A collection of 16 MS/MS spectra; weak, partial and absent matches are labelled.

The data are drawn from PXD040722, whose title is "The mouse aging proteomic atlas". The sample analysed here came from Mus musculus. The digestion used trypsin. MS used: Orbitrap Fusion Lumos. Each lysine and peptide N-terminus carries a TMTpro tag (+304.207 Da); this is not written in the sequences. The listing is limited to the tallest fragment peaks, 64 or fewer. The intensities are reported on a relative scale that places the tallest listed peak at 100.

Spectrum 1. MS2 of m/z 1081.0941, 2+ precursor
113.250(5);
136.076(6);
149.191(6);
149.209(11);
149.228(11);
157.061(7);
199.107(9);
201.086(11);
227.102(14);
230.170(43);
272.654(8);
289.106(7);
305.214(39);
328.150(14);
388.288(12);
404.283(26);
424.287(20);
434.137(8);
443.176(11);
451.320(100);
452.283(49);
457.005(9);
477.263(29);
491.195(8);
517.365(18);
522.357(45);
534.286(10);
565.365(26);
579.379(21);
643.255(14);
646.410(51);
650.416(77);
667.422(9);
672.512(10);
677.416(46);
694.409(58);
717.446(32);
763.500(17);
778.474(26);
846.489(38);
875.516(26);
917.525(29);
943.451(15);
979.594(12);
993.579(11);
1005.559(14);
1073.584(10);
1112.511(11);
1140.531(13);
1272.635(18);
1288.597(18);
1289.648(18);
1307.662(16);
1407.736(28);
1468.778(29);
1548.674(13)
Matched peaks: 451.320 y1, 650.416 y3, 694.409 b3, 452.283 b1, 305.214 whole tag, 778.474 y4, 565.365 b2, 579.379 y2, 424.287 a1, 136.076 Y immonium
Best match: FLEPYNDSIQAQK
P(correct): 90%
Runners-up: none in contention
PTMs: only the fixed ones; Calculated monoisotopic mass: 2160.1712 Da; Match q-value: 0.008

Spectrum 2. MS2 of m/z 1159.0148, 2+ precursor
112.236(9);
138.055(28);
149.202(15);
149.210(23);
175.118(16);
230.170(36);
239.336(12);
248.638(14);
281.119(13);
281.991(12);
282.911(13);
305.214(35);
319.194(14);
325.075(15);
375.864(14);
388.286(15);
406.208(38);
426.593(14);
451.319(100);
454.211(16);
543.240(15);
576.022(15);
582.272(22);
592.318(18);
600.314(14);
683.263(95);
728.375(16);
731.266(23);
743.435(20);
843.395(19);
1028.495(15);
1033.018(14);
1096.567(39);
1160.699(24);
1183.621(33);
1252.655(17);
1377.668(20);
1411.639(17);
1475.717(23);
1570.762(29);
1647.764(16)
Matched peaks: -
Best match: no peptide assigned

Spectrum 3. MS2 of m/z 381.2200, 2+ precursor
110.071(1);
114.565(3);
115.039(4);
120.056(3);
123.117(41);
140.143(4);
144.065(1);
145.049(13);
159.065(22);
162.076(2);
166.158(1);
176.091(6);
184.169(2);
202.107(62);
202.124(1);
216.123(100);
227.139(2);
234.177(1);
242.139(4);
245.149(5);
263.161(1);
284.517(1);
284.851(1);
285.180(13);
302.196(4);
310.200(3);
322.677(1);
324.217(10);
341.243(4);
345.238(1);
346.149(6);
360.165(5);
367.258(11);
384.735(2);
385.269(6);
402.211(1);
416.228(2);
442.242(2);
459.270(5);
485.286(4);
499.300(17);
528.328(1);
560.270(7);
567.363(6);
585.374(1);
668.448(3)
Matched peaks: -
Best match: no confident match

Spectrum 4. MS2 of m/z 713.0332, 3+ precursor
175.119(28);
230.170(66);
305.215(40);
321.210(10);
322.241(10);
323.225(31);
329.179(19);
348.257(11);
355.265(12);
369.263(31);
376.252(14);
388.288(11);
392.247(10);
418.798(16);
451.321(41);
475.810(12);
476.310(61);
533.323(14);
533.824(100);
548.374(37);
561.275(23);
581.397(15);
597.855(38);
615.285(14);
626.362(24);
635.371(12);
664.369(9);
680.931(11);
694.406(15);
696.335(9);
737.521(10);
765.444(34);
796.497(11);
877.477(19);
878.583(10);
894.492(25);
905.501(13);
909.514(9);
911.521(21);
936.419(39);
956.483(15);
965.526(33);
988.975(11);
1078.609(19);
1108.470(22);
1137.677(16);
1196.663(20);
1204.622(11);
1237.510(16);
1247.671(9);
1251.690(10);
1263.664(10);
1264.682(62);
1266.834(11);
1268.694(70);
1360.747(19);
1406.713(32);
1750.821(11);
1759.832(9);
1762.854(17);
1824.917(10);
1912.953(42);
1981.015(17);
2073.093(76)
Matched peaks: 305.215 whole tag, 936.419 y8-CH4SO, 369.263 b1++, 175.119 y1, 561.275 y5, 1108.470 y10-CH4SO, 1137.677 b5, 1237.510 y11-CH4SO, 418.798 b2++, 737.521 b1
Best match: KVEGDM[+15.9949]YESANNR
P(correct): 45%
Runners-up: anything else - 55%

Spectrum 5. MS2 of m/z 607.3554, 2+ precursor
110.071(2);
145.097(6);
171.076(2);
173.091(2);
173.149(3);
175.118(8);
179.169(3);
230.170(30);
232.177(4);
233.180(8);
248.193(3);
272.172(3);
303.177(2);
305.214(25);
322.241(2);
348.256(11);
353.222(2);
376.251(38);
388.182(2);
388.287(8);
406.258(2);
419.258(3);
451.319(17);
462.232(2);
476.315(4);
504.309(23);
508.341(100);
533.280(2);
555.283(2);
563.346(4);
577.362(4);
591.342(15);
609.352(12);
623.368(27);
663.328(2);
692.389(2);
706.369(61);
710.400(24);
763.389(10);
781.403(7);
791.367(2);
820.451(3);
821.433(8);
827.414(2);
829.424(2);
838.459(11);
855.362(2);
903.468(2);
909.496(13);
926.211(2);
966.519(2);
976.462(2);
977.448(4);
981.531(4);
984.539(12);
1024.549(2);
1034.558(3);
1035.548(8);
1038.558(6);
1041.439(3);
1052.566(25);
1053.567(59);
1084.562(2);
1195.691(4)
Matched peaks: -
Best match: no reliable match

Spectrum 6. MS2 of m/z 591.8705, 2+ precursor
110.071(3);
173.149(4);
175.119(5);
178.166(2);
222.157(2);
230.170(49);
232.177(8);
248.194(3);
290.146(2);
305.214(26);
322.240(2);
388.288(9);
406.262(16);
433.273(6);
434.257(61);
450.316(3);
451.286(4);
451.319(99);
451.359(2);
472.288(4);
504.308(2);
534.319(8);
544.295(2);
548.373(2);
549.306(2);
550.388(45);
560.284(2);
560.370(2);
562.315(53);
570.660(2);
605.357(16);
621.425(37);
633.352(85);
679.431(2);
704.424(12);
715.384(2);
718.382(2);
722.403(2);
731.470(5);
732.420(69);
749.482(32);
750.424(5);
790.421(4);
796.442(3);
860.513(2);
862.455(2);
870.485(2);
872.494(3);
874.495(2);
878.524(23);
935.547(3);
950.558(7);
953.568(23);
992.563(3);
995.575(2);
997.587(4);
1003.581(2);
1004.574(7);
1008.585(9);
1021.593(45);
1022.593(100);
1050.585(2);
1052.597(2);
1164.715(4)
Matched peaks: -
Best match: unknown

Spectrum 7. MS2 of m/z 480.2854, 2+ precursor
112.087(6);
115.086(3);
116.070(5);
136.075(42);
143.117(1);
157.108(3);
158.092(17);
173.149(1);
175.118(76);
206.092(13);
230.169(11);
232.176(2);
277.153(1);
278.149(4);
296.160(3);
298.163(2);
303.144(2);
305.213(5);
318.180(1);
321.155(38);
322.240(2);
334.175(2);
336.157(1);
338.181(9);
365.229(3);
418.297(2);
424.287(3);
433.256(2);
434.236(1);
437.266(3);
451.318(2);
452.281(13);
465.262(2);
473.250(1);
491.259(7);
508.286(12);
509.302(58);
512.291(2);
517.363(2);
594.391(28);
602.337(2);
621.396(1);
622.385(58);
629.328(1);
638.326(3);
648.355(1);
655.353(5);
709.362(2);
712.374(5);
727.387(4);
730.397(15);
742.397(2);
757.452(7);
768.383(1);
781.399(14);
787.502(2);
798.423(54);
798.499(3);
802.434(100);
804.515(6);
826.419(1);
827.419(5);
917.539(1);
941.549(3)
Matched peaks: -
Best match: no reliable match

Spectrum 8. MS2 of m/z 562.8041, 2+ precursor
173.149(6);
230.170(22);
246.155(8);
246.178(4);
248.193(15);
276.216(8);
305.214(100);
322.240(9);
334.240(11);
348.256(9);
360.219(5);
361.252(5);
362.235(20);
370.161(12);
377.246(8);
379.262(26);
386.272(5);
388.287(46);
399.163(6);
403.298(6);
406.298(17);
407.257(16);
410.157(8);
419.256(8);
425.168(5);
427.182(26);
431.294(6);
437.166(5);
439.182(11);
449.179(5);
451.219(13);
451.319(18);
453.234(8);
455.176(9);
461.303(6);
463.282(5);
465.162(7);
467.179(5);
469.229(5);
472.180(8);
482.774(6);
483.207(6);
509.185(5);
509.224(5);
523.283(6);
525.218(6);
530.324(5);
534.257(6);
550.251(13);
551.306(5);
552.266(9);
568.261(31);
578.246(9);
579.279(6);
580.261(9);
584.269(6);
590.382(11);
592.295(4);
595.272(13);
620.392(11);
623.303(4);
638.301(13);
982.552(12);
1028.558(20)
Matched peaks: -
Best match: unidentified

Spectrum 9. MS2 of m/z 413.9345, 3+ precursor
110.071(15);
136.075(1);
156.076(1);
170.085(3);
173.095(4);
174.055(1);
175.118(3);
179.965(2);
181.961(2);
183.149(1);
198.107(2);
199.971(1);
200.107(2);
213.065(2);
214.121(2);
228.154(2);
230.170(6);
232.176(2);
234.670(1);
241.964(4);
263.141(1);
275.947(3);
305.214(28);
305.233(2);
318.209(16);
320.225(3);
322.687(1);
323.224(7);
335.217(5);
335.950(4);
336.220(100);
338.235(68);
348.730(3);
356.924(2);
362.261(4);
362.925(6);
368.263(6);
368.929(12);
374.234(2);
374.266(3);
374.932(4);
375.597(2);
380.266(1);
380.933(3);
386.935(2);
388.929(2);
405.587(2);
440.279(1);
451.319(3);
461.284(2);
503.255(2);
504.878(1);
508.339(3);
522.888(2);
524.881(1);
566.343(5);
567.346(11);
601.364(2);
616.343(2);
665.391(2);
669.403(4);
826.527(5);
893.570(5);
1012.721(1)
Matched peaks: -
Best match: unknown

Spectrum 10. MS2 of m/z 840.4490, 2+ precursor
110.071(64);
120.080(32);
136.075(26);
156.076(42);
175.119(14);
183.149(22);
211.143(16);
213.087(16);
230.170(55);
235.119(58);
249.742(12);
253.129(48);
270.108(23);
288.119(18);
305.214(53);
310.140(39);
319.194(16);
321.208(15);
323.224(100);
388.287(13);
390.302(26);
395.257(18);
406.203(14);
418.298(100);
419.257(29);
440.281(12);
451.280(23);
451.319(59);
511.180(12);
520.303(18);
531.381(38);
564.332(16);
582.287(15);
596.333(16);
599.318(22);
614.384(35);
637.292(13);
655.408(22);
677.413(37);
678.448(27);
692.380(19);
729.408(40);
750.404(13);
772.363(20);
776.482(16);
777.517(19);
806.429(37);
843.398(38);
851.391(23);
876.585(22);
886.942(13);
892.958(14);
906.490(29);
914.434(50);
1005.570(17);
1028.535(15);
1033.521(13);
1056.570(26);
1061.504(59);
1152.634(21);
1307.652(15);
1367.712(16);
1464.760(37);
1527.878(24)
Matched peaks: -
Best match: unknown

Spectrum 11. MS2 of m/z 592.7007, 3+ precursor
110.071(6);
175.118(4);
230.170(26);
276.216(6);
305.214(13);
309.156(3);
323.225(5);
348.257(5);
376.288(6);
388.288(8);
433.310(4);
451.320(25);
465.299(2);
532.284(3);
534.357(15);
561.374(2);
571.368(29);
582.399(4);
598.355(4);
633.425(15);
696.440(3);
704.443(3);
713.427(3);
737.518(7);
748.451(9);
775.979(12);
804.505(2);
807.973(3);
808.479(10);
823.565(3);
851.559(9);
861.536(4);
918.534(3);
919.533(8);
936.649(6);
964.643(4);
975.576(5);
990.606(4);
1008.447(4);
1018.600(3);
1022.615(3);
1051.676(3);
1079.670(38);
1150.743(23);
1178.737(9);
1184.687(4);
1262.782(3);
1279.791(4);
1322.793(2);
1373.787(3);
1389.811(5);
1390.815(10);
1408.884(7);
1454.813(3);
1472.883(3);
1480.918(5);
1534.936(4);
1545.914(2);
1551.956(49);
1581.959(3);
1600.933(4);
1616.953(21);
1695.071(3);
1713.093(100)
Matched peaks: 1079.670 b4, 571.368 precursor-CH4SO+++, 451.320 y1, 1150.743 a5, 633.425 y3-CH4SO, 534.357 y2-CH4SO, 305.214 whole tag, 1178.737 b5, 851.559 b2, 748.451 y4-CH4SO, 737.518 b1, 936.649 a3, 975.576 y6-CH4SO, 964.643 b3, 433.310 y1-H2O, 598.355 y2, 861.536 y5-CH4SO, 1051.676 a4, 823.565 a2
Best match: KNLDVM[+15.9949]K
P(correct): 90%
Runners-up: none in contention
PTMs: oxidation on M6; Calculated monoisotopic mass: 1775.0797 Da; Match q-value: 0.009

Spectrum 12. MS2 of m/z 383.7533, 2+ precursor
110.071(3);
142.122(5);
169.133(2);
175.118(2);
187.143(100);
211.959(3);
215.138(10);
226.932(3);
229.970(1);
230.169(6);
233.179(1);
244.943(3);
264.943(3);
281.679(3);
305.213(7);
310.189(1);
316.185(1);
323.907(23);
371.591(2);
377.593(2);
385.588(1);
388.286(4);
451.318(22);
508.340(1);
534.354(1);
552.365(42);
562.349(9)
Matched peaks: -
Best match: no confident match

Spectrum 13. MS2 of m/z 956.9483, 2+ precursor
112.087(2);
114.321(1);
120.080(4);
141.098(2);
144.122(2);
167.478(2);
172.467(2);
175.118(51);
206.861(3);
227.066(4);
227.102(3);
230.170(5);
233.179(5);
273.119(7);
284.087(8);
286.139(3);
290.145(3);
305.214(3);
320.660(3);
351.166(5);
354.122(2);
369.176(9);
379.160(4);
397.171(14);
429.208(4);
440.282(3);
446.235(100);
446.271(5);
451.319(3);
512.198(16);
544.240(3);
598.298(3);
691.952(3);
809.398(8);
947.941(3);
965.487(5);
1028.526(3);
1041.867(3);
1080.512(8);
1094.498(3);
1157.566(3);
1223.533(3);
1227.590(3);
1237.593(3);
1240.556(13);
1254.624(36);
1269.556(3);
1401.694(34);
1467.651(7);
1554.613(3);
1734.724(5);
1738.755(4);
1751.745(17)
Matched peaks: -
Best match: unidentified

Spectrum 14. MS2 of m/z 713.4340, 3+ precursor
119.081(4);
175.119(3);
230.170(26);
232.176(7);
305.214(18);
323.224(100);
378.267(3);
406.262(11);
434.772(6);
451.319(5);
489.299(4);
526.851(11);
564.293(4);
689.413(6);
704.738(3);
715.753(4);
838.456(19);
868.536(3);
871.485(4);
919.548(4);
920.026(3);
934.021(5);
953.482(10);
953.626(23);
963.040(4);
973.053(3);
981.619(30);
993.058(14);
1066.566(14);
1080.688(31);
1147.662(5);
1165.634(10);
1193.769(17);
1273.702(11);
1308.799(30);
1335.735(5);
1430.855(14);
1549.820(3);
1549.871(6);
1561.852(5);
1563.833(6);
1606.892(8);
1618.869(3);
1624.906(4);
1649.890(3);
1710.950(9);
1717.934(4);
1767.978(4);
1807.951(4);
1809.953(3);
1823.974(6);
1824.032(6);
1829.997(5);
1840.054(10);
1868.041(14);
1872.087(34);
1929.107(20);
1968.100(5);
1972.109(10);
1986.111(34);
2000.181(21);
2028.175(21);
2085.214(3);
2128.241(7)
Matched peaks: -
Best match: not identified

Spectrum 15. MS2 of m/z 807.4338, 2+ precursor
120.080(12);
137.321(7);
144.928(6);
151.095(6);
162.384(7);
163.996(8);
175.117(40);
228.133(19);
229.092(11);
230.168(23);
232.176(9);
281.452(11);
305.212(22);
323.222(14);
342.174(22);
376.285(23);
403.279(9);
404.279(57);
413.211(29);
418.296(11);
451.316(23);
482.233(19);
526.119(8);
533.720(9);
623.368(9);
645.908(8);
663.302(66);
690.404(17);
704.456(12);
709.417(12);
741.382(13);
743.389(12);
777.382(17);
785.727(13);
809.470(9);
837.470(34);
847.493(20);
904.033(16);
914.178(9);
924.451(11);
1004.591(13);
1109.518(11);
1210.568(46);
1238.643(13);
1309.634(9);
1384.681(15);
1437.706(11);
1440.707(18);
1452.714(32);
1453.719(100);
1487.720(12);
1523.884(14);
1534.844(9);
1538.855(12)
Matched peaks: -
Best match: none found

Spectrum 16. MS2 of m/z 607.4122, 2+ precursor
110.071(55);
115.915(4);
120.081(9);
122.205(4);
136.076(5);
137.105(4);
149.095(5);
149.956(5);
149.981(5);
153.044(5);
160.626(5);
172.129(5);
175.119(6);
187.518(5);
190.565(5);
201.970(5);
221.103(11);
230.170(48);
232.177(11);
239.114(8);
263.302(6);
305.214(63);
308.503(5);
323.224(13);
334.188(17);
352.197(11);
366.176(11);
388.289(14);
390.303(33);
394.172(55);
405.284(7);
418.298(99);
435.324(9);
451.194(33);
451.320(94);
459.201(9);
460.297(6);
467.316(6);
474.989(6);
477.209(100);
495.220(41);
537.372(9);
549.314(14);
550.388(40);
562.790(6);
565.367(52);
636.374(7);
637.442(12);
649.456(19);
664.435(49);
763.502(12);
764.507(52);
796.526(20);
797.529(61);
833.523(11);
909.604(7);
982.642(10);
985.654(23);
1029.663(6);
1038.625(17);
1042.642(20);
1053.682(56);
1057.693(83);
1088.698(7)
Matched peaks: -
Best match: not identified